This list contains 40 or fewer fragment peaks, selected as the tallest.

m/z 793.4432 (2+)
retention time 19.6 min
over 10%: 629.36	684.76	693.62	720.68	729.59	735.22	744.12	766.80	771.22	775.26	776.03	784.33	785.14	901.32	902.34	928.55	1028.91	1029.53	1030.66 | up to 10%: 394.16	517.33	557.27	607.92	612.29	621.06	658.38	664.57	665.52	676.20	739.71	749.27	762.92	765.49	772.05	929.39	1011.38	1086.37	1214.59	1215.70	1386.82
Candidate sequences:
1. VTNGGKTYTFTLRK (99%)
Modified residues: none | Theoretical neutral mass: 1584.8624 Da | Error: +6.0 ppm | Backbone bonds with an ion: 9 of 13 | Organism: Lactiplantibacillus plantarum
Assigned peaks:
| m/z | ion |
|---|---|
| 517.33 | y4 |
| 664.57 | y5 |
| 765.49 | y6 |
| 928.55 | y7 |
| 1029.53 | y8 |
| 1214.59 | y10 |
| 607.92 | y10++ |
| 693.62 | y12++ |
| 744.12 | y13++ |
| 557.27 | b6 |
| 658.38 | b7 |
| 720.68 | b13++ |
| 1011.38 | y8-H2O |
| 784.33 | prec-H2O++ |
| 929.39 | y7 iso1 |
| 1030.66 | y8 iso1 |

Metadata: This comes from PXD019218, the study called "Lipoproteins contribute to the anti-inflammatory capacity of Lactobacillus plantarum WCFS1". The biological material was derived from Lactiplantibacillus plantarum WCFS1. Sample conditions: strain: WCFS1; material: culture supernatant proteins; medium: chemically defined medium; extract: TCA precipitation, SDS-PAGE gel slices; genotype: lgt deletion mutant; fraction: gel slice 1. Cleavage enzyme: trypsin. Spectra were acquired by CID fragmentation; the instrument was LTQ Orbitrap. Expect fragment mass errors of up to 0.5 m/z.